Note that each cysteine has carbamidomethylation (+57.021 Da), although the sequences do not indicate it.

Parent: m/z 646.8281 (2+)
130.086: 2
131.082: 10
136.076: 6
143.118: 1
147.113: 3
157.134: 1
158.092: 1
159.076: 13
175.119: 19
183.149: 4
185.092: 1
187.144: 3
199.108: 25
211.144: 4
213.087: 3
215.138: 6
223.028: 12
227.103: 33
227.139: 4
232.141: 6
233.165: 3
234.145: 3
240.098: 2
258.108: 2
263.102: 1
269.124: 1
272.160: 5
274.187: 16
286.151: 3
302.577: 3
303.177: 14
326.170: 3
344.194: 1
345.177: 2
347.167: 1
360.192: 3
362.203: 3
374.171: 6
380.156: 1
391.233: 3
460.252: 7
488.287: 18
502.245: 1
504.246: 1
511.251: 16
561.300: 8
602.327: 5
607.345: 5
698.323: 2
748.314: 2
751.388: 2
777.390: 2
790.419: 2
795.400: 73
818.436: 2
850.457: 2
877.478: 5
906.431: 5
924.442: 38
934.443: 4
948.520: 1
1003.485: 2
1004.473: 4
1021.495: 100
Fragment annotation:
- y1, 175.119
- y2, 274.187
- y4, 460.252
- y5, 561.300
- y7, 795.400
- y8, 924.442
- y9, 1021.495
- y9²⁺, 511.251
- b2, 159.076
- b3, 272.160
- y1-NH3, 158.092
- y7-H2O, 777.390
- y8-H2O, 906.431
- y9-H2O, 1003.485
- y9-NH3, 1004.473
- y9-H2O²⁺, 502.245
- a2, 131.082
- LP-CO internal, 183.149
- PE-CO internal, 199.108
- LP internal, 211.144
- PE internal, 227.103
- PEF internal, 374.171
Likeliest peptide: SALPEFSTGEVR (99%)
Mods: none
Chemical formula: C56H89N15O20
Mass error: +0.6 ppm
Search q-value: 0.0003
Protein: UDP-glucose:glycoprotein glucosyltransferase 1 (KK1_017746, A0A151T7Z7)
Residues: 839-850
Neutral mass: 1291.642 Da
Order not fixed by the main ion series: S1-A2, F6-S7, G9-E10

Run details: Origin (species): Cajanus cajan. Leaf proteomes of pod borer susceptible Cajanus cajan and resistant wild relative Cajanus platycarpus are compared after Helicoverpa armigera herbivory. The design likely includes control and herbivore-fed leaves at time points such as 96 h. Experimental condition: material: leaf. The peptides result from digestion with trypsin. Spectra were acquired on Q Exactive HF.